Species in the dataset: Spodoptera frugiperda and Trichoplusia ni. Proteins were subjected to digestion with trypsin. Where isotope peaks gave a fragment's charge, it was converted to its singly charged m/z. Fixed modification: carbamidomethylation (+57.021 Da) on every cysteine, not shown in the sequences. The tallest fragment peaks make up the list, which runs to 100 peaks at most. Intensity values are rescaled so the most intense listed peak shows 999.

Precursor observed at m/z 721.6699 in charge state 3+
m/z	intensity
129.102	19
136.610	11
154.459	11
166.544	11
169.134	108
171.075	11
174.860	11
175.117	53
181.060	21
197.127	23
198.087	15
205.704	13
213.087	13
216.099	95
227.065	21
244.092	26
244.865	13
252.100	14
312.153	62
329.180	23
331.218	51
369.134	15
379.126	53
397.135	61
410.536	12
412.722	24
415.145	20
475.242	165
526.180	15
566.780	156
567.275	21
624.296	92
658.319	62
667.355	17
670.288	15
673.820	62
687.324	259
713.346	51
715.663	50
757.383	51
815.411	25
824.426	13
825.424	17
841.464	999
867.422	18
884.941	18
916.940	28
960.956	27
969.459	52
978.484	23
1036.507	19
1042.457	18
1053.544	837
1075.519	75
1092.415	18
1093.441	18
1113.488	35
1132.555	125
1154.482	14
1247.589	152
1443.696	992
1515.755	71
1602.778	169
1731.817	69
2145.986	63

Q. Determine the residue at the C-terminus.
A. Arginine, written R.

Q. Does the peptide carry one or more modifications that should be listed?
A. Nope.

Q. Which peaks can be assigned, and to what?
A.
- y1, 175.117
- y2, 331.218
- y7, 841.464
- y9, 1053.544
- y11++, 658.319
- y13, 1515.755
- y14, 1602.778
- y15, 1731.817
- y16++, 916.940
- b2, 244.092
- y7-NH3, 824.426
- y7-NH3++, 412.722
- y9-NH3, 1036.507
- b2-NH3, 227.065
- b4-NH3, 415.145
- b10-NH3, 1093.441
- a2, 216.099
- parent-H2O+++, 715.663
- DP internal, 213.087

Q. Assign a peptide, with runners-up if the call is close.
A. QDSTESTVFDPDPANVERR
How sure: 99%

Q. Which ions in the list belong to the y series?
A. y1, y2, y7, y9, y11, y13, y14, y15 and y16.

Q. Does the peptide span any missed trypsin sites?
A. After R18; 1 in total.

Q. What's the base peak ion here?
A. m/z 841.464 corresponds to y7, i.e. the last 7 residues (PANVERR), charge 1+.

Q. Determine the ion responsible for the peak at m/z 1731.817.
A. The m/z 1731.817 peak is y15, meaning the last 15 residues (ESTVFDPDPANVERR), charge 1+.